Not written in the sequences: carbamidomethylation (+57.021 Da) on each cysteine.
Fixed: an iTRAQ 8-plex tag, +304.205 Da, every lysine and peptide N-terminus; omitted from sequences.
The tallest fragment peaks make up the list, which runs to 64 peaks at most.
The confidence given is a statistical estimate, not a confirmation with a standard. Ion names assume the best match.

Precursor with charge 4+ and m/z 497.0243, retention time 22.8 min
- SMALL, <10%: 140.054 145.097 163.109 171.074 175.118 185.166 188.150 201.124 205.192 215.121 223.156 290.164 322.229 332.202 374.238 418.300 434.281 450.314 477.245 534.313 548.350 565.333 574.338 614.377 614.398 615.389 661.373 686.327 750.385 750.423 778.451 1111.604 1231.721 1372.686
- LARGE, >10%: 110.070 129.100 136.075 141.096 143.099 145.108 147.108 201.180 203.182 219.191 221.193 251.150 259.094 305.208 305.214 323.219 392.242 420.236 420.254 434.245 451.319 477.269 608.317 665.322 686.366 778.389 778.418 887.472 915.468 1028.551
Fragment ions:
451.319 → y(1) +K
614.377 → y(2) +Y
420.236 → b(1) +D
477.269 → b(2) +G
665.322 → b(4) +MG
778.418 → b(5) +L
915.468 → b(6) +H
1028.551 → b(7) +L
392.242 → a(1)
887.472 → a(6)
223.156 → internal LH-CO
251.150 → internal LH
110.070 → Imm-H
136.075 → Imm-Y
305.214 → intact tag
Interpretation: DGMGLHLVEDYK
Probability: 0.99
Chemical formula: C74[13C]14H141N21[15N]2O26S
Backbone bonds with an ion: 8 of 11
Order taken from the database: M3-G4, V8-D10

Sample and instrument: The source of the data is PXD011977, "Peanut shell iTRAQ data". Derived from Arachis hypogaea. The sample: run type: fraction series; material: shell; extract: high-pH reversed-phase peptide fraction; itraq channels: mixed treatment conditions. Digestion of the proteins employed trypsin. Tandem mass spectra were obtained on TripleTOF 5600.